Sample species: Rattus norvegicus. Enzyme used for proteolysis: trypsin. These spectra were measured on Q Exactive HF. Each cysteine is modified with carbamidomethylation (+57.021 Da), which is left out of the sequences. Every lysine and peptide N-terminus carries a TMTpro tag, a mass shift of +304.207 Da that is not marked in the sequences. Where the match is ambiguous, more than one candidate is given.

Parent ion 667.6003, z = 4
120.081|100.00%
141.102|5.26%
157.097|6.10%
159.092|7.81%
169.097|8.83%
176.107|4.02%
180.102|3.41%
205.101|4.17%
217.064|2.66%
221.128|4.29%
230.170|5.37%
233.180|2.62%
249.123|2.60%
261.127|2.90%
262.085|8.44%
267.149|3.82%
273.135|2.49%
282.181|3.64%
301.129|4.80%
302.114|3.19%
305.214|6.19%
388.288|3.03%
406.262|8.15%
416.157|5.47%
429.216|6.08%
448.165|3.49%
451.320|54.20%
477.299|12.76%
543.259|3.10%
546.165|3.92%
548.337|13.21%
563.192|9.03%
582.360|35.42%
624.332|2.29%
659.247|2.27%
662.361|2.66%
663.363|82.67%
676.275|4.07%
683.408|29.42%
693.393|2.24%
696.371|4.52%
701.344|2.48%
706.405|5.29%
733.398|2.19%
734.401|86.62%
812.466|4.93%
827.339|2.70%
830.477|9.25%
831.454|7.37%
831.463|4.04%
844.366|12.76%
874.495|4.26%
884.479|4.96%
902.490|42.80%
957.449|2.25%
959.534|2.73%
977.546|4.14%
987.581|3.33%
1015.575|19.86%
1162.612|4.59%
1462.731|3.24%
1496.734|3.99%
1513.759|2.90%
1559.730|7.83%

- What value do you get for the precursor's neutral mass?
  With 1.00728 as the proton mass, (m/z − 1.00728) × 4 = 2666.372 Da.

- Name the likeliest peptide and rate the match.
  1. TAADAPAIM[Oxidation]NWDLFFTMK - 0.99

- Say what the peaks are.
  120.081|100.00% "F immonium"
141.102|5.26% "AP-28 internal"
157.097|6.10% "?"
159.092|7.81% "W immonium"
169.097|8.83% "AP internal"
176.107|4.02% "?"
180.102|3.41% "?"
205.101|4.17% "?"
217.064|2.66% "?"
221.128|4.29% "FT-28 internal"
230.170|5.37% "?"
233.180|2.62% "?"
249.123|2.60% "FT internal"
261.127|2.90% "IM[Oxidation] internal"
262.085|8.44% "M[Oxidation]N internal"
267.149|3.82% "?"
273.135|2.49% "NW-28 internal"
282.181|3.64% "PAI internal"
301.129|4.80% "NW internal"
302.114|3.19% "WD internal"
305.214|6.19% "whole tag"
388.288|3.03% "?"
406.262|8.15% "b1"
416.157|5.47% "NWD internal"
429.216|6.08% "PAIM[Oxidation] internal"
448.165|3.49% "M[Oxidation]NW internal"
451.320|54.20% "y1"
477.299|12.76% "b2"
543.259|3.10% "PAIM[Oxidation]N internal"
546.165|3.92% "?"
548.337|13.21% "b3"
563.192|9.03% "M[Oxidation]NWD internal"
582.360|35.42% "y2"
624.332|2.29% "?"
659.247|2.27% "?"
662.361|2.66% "?"
663.363|82.67% "b4"
676.275|4.07% "?"
683.408|29.42% "y3"
693.393|2.24% "?"
696.371|4.52% "y8(2+)"
701.344|2.48% "?"
706.405|5.29% "a5"
733.398|2.19% "?"
734.401|86.62% "b5"
812.466|4.93% "y4-18"
827.339|2.70% "?"
830.477|9.25% "y4"
831.454|7.37% "b6"
831.463|4.04% "?"
844.366|12.76% "?"
874.495|4.26% "a7"
884.479|4.96% "b7-18"
902.490|42.80% "b7"
957.449|2.25% "?"
959.534|2.73% "y5-18"
977.546|4.14% "y5"
987.581|3.33% "a8"
1015.575|19.86% "b8"
1162.612|4.59% "b9"
1462.731|3.24% "b11"
1496.734|3.99% "?"
1513.759|2.90% "b12-64"
1559.730|7.83% "?"

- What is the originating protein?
  Prolyl endopeptidase-like (Prepl, Q5HZA6), residues 326 to 343.

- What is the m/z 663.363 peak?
  The signal at m/z 663.363 is annotated b4: the first 4 residues (TAAD), charge 1+.